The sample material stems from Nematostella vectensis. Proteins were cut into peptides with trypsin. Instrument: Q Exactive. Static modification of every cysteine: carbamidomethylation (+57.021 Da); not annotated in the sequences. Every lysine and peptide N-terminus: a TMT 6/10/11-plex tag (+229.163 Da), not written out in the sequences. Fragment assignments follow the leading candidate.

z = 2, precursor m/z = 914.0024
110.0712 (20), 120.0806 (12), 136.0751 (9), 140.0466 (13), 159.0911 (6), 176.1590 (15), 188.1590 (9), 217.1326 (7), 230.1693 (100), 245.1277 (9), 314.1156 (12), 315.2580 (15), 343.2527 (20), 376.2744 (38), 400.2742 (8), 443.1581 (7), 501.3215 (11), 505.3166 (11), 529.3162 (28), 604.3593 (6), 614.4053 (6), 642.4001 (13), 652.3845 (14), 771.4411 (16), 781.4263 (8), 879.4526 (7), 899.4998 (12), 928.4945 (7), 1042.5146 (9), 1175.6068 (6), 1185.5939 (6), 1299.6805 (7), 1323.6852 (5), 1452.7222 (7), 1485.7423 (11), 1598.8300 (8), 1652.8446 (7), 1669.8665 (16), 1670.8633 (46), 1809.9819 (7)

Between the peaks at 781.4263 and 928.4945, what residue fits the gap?
The separation is 147.0682, consistent with phenylalanine (F) at residue mass 147.0684.

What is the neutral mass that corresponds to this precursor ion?
Neutral mass = 2 × (m/z − 1.00728) = 1825.990 Da.

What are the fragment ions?
y1+ +K = 376.27 | y2+ +E = 505.32 | y3+ +F = 652.38 | y4+ +E = 781.43 | y5+ +F = 928.49 | y7+ +EQ = 1185.59 | b1+ +L = 343.25 | b2+ +G = 400.27 | b3+ +E = 529.32 | b4+ +I = 642.40 | b5+ +E = 771.44 | b6+ +Q = 899.50 | b8+ +FE = 1175.61 | a1+ = 315.26 | a3+ = 501.32 | a4+ = 614.41 | imm(F) = 120.08 | whole tag = 230.17

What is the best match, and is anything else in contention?
  LGEIEQFEFEK, probability 99%